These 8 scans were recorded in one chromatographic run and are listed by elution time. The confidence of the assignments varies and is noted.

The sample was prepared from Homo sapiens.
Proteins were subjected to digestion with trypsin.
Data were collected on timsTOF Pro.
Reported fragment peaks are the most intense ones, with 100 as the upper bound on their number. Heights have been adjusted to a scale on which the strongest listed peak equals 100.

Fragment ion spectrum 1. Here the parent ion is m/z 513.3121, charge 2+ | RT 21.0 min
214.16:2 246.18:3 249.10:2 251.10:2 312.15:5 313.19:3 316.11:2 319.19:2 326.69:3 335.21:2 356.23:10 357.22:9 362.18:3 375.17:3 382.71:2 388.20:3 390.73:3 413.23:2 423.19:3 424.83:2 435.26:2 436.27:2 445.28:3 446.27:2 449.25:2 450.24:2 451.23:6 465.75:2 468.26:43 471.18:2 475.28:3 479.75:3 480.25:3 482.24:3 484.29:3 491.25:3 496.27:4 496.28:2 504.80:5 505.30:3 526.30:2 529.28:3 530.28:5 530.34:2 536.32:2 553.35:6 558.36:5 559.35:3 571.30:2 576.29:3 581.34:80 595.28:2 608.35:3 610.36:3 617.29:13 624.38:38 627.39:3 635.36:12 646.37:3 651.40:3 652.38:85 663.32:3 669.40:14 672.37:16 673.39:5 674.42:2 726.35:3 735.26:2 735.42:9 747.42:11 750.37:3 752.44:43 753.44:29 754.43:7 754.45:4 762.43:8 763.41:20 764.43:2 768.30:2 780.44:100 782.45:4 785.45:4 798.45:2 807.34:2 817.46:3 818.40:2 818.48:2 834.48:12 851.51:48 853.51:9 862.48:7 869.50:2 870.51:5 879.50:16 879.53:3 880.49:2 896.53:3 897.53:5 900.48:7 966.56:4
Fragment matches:
  246.18 y2
  445.28 y4
  558.36 y5
  673.39 y6
  869.50 y8
  435.26 y8^2+
  468.26 b4
  581.34 b5
  652.38 b6
  326.69 b6^2+
  780.44 b7
  390.73 b7^2+
  879.50 b8
  356.23 y3-H2O
  357.22 y3-NH3
  754.45 y7-H2O
  851.51 y8-H2O
  451.23 b4-NH3
  635.36 b6-NH3
  762.43 b7-H2O
  763.41 b7-NH3
  862.48 b8-NH3
  553.35 a5
  624.38 a6
  752.44 a7
  504.80 parent-NH3^2+
  312.15 internal PVD
  313.19 internal LAQ
Best hit: RPVDLAQVK (confidence 99%)
Precursor error: +6.5 ppm
Intensity explained: 66%
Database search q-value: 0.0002
Organism: Homo sapiens
Cleavage: one end was not made by the enzyme

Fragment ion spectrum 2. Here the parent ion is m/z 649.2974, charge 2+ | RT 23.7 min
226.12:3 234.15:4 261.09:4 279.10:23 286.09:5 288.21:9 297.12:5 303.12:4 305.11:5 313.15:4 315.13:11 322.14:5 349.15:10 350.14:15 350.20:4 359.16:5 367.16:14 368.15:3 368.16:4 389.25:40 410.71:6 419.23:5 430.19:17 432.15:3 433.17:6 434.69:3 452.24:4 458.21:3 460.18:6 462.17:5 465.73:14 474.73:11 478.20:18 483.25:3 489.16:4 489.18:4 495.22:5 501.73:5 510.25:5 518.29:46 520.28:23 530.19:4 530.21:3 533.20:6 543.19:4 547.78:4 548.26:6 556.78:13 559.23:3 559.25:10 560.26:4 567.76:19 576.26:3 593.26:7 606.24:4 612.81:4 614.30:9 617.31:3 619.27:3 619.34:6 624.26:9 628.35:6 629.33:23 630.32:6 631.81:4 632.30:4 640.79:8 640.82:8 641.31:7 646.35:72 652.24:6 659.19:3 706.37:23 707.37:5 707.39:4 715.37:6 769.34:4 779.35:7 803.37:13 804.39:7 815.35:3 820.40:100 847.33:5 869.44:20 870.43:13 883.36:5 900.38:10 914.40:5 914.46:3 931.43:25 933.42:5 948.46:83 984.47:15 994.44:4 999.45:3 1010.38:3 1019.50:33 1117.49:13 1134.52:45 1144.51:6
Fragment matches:
  288.21 y2
  389.25 y3
  518.29 y4
  646.35 y5
  820.40 y6
  410.71 y6^2+
  948.46 y7
  474.73 y7^2+
  1019.50 y8
  510.25 y8^2+
  1134.52 y9
  567.76 y9^2+
  279.10 b2
  350.14 b3
  478.20 b4
  652.24 b5
  1010.38 b8
  628.35 y5-H2O
  629.33 y5-NH3
  803.37 y6-NH3
  931.43 y7-NH3
  465.73 y7-H2O^2+
  501.73 y8-NH3^2+
  1117.49 y9-NH3
  559.25 y9-NH3^2+
  261.09 b2-H2O
  460.18 b4-H2O
  322.14 a3
  640.79 parent-NH3^2+
  315.13 internal N(deam)AQ
  359.16 internal QET
  489.18 internal N(deam)AQC(pam)
  533.20 internal C(pam)QET
Best hit: YN(deam)AQC(pam)QETIR (confidence 99%)
Precursor error: +2.6 ppm
Intensity explained: 62%
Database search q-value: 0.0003
Organism: Homo sapiens

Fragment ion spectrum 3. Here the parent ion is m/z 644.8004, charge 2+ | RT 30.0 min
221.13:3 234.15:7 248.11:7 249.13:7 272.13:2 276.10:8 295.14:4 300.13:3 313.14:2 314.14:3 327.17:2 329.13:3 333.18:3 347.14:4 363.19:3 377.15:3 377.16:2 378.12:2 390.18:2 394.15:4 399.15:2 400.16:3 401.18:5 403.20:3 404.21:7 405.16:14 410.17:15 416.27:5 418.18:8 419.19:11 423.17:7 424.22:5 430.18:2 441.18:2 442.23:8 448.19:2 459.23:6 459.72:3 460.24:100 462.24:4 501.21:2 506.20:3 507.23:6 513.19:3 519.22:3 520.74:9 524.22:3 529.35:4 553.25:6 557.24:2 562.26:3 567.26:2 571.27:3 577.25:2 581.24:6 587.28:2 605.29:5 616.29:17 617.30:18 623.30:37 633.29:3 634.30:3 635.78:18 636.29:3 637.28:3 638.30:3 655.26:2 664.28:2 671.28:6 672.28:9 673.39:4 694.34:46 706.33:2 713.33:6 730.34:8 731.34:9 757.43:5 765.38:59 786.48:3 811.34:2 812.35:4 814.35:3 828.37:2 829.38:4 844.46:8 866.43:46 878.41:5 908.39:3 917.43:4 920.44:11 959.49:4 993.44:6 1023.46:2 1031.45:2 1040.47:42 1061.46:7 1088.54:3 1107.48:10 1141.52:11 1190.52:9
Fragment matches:
  234.15 y2
  363.19 y3
  460.24 y4
  623.30 y5
  694.34 y6
  765.38 y7
  866.43 y8
  1040.47 y9
  520.74 y9^2+
  1141.52 y10
  571.27 y10^2+
  249.13 b2
  423.17 b3
  524.22 b4
  442.23 y4-H2O
  605.29 y5-H2O
  562.26 y10-H2O^2+
  405.16 b3-H2O
  506.20 b4-H2O
  577.25 b5-H2O
  811.34 b7-H2O
  908.39 b8-H2O
  221.13 a2
  636.29 parent-NH3^2+
  276.10 internal TC(pam)
  314.14 internal PES
  377.15 internal TC(pam)T
  403.20 internal AAYP
  418.18 internal C(pam)TAA
  448.19 internal TC(pam)TA
Best hit: FTC(pam)TAAYPESK (confidence 99%)
Precursor error: +4.4 ppm
Intensity explained: 56%
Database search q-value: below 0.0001
Organism: Homo sapiens
Cleavage: one end was not made by the enzyme

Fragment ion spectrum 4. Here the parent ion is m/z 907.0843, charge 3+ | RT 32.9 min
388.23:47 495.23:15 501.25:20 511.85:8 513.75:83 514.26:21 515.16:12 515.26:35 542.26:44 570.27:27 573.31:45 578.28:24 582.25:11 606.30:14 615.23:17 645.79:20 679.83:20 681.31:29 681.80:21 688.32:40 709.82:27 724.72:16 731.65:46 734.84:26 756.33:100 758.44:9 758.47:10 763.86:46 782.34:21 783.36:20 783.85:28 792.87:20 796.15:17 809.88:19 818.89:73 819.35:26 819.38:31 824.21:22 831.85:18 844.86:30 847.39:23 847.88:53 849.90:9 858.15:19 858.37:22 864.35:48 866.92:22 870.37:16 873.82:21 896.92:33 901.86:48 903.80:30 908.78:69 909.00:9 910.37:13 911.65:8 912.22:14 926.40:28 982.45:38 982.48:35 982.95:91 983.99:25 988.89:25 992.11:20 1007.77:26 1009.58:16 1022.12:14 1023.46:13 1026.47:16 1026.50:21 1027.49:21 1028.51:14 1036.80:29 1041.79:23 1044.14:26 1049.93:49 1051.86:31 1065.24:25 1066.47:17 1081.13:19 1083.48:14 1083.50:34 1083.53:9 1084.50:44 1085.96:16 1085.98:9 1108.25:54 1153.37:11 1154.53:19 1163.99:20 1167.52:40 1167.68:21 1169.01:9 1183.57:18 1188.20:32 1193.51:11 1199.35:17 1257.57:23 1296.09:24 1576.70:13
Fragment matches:
  388.23 y4
  573.31 y6
  688.32 y7
  1026.47 y11
  513.75 y11^2+
  1083.50 y12
  542.26 y12^2+
  1154.53 y13
  679.83 y15^2+
  763.86 y17^2+
  982.45 y22^2+
  1296.09 y28^2+
  570.27 b6
  756.33 b8
  926.40 b10
  1023.46 b11
  1193.51 b13
  645.79 b14^2+
  681.31 b15^2+
  709.82 b16^2+
  783.36 b17^2+
  818.89 b18^2+
  847.39 b19^2+
  1066.47 y12-NH3
  783.85 y18-NH3^2+
  1084.50 y12 iso1
Best hit: GAP(ox)GDRGEP(ox)GPP(ox)GPAGFAGPP(ox)GADGQP(ox)GAK (confidence 70%)

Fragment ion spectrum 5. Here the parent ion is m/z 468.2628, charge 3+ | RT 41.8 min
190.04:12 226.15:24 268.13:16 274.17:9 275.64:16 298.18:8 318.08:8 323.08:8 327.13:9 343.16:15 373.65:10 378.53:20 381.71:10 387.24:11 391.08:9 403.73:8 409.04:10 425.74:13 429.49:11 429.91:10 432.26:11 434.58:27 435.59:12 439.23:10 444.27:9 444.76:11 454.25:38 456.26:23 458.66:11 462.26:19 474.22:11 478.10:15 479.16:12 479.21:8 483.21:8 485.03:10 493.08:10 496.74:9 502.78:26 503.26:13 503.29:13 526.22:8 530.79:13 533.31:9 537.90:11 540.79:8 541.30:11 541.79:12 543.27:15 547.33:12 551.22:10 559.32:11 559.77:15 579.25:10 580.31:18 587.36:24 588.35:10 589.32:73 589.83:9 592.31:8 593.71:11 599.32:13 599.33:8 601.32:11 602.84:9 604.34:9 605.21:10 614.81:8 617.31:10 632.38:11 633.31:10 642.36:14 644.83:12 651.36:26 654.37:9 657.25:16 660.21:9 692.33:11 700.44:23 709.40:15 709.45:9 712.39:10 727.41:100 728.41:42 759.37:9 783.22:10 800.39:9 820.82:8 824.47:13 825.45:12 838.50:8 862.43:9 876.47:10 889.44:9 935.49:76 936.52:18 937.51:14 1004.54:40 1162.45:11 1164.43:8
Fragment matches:
  727.41 y6
  824.47 y7
  454.25 y8^2+
  1004.54 y9
  502.78 y9^2+
  559.32 y10^2+
  602.84 y11^2+
  651.36 y12^2+
  434.58 y12^3+
  580.31 b11^2+
  709.40 y6-H2O
  403.73 y7-H2O^2+
  642.36 y12-H2O^2+
  462.26 parent-H2O^3+
  298.18 internal PSL
Best hit: TPSLPT(-h2o)PPTREPK (confidence 80%)

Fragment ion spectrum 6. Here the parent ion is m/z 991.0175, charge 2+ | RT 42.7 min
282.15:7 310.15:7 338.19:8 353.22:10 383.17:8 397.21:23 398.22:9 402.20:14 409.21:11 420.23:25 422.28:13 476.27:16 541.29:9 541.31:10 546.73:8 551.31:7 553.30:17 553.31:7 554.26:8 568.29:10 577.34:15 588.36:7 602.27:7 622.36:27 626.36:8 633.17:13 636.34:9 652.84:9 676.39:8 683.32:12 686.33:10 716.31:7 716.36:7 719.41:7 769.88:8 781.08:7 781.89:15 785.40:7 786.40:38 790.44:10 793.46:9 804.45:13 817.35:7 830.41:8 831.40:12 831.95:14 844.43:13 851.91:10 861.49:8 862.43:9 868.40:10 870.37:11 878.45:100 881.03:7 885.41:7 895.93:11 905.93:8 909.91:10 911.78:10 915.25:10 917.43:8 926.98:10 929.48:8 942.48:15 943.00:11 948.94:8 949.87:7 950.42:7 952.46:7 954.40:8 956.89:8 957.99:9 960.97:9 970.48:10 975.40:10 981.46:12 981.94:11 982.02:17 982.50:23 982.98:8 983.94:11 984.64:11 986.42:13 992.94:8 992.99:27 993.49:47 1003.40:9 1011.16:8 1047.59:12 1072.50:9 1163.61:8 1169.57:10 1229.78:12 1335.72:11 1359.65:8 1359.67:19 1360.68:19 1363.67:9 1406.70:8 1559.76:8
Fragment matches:
  476.27 y4
  676.39 y6
  804.45 y7
  1359.67 y13
  1559.76 y15
  878.45 y17^2+
  942.48 y18^2+
  422.28 b4
  551.31 b5
  622.36 b6
  719.41 b7
  790.44 b8
  861.49 b9
  1406.70 b14
  844.43 b17-H2O^2+
  982.02 parent-H2O^2+
  982.50 parent-NH3^2+
  397.21 internal PVEA
  1360.68 y13 iso1
Best hit: PKPVEAPAANSDQTVTVKE (confidence 99%)
Precursor error: +2.0 ppm
Intensity explained: 29%
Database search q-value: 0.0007
Organism: Homo sapiens
Cleavage: one end was not made by the enzyme

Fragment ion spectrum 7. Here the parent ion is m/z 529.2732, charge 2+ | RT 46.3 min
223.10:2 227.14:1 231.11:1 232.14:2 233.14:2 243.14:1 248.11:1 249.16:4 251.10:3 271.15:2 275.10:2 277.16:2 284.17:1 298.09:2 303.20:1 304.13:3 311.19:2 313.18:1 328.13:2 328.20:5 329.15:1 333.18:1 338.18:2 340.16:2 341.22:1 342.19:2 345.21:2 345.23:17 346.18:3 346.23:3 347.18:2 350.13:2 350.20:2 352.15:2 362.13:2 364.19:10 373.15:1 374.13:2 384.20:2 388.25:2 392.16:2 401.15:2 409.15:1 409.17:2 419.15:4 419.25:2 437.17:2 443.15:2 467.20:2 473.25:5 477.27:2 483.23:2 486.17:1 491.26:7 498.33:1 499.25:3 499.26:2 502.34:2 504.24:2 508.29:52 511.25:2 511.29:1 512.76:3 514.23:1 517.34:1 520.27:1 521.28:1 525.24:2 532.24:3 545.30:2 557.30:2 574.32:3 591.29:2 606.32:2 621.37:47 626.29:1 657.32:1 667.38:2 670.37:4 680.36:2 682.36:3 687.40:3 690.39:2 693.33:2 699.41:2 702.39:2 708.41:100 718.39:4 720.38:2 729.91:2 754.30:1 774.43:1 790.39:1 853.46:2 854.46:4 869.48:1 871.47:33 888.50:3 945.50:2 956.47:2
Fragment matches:
  232.14 y2
  345.23 y3
  508.29 y4
  621.37 y5
  311.19 y5^2+
  708.41 y6
  871.47 y7
  350.13 b3
  437.17 b4
  328.20 y3-NH3
  491.26 y4-NH3
  690.39 y6-H2O
  853.46 y7-H2O
  419.15 b4-H2O
  532.24 b5-H2O
  409.17 a4
  520.27 parent-H2O^2+
  251.10 internal YS
  477.27 internal SLYI
Best hit: GEYSLYIGR (confidence 99%)
Precursor error: +7.4 ppm
Intensity explained: 63%
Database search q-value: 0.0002
Organism: Homo sapiens
Cleavage: one end was not made by the enzyme

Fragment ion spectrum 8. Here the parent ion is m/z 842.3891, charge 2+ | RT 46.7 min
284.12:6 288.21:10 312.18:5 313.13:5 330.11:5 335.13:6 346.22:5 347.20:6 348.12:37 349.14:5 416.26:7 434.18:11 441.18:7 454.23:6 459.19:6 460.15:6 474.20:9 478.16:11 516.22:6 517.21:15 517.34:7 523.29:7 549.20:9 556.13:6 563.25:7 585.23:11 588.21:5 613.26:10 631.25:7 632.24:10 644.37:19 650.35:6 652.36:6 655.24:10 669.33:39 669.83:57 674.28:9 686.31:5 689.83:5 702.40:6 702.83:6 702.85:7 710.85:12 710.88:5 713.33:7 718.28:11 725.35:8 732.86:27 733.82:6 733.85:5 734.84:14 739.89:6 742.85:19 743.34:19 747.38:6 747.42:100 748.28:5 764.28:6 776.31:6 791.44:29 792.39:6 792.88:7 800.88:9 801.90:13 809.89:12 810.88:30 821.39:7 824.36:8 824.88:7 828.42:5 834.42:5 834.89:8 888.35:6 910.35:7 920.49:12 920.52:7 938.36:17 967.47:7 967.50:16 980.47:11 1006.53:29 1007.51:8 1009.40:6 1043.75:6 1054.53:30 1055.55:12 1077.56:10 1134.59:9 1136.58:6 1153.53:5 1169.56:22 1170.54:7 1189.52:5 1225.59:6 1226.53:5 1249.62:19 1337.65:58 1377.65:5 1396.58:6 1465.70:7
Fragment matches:
  288.21 y2
  644.37 y5
  791.44 y6
  1006.53 y8
  1077.56 y9
  1134.59 y10
  1249.62 y11
  1377.65 y12
  732.86 y13^2+
  434.18 b4
  549.20 b5
  764.28 b8
  588.21 b6-H2O
  613.26 b7-CH4SO
  809.89 parent-CH4SO^2+
Best hit: AM(ox)SQDGASQFQEVIR isolated at M+1 (confidence 85%)
Intensity explained: 18%
Organism: Homo sapiens